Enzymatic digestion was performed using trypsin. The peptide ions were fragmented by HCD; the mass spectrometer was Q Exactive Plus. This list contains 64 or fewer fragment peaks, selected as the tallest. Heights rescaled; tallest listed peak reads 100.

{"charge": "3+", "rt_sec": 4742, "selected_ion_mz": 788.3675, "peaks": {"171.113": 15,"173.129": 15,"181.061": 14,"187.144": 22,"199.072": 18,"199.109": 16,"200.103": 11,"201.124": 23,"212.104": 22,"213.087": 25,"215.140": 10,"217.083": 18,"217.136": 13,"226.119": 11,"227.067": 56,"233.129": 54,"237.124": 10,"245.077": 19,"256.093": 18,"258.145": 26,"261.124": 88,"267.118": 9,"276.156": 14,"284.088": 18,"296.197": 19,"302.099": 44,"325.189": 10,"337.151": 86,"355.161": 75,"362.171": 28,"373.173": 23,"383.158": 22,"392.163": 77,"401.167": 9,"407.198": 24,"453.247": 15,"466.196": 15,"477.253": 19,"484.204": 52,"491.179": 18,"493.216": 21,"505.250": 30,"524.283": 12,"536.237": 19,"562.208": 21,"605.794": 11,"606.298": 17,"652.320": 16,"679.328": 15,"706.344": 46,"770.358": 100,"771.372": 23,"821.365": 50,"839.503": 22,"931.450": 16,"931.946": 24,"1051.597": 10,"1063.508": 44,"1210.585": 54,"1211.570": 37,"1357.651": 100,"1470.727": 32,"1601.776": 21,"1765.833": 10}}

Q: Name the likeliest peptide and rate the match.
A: EDGVTPYMIFFK(+114.04)DGLEMEK - firm, 99%

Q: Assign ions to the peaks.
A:
1357.651  y10
392.163  int PYM
227.067  b2-H2O
1210.585  y9
484.204  b5-H2O
821.365  y7
706.344  y6
302.099  b3
1063.508  y8
1470.727  y11
505.250  int PYMI
362.171  int TPY
258.145  y2-H2O
407.198  y3
931.946  y14++ isotope
373.173  a4
383.158  b4-H2O
493.216  int TPYM
1601.776  y12
245.077  b2
536.237  y4
284.088  b3-H2O
217.083  a2
652.320  int PYMIF
931.450  y14++
679.328  y10++
276.156  y2
605.794  y9++
401.167  b4

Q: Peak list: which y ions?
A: y2, y3, y4, y6, y7, y8, y9, y10, y11, y12 and y14.

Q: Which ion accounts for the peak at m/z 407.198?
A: m/z 407.198 is labelled y3, which refers to the last 3 residues (MEK), charge 1+.